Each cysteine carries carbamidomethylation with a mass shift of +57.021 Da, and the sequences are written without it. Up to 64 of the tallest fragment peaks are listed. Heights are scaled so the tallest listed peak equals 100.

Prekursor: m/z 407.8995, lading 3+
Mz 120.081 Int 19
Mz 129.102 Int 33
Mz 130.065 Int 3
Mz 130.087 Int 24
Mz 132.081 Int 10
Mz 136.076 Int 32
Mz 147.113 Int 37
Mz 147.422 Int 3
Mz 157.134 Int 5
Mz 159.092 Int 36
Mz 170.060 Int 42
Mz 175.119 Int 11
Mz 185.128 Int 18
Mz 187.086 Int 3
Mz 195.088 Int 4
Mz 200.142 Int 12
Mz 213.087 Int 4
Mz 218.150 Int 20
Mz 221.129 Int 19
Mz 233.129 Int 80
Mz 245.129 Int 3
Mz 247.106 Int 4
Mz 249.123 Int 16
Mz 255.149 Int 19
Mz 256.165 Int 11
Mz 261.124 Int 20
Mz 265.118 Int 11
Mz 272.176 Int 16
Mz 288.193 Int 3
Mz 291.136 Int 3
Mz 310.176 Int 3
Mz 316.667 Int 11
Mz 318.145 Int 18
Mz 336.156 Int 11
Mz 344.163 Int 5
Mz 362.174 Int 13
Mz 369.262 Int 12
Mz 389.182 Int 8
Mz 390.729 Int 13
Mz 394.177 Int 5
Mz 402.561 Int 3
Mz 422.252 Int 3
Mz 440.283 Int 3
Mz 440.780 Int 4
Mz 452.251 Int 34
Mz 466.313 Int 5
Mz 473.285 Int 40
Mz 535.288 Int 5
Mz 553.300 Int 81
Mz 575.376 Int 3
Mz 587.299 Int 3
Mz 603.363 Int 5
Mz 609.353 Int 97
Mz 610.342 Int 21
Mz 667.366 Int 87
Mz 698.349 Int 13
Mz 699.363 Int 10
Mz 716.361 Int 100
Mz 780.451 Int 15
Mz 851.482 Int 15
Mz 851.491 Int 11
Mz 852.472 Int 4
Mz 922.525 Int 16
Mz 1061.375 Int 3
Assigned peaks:
y1 +R: 175.119
y4 +GQL: 473.285
y5 +H: 610.342
y6 +G: 667.366
y7 +L: 780.451
y7^2: 390.729
y8 +A: 851.482
y9 +A: 922.525
a2: 272.176
internal LAA: 256.165
imm(W): 159.092
Call: WLAALGHGQLR
Conf.: 99%
Calculated mass: 1220.6778 Da | Matched intensity: 23% | Bond coverage: 7 of 10 | Source protein: Ral GTPase-activating protein subunit beta isoform X1 (LOC113503577, A0A7E5WMQ0) | Residues: 949-959 | Species: Trichoplusia ni | Precursor neutral mass: 1220.677 Da

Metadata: Species in the dataset: Spodoptera frugiperda and Trichoplusia ni. Sample details: strain: High Five; material: cells; extract: tryptic peptides, high pH reversed-phase prefractionated; method: MaxQuant Andromeda peak list, HCD FTMS. The digestion used trypsin. Peaks come from MaxQuant's processed lists, in which most multiply charged fragments are given as 1+.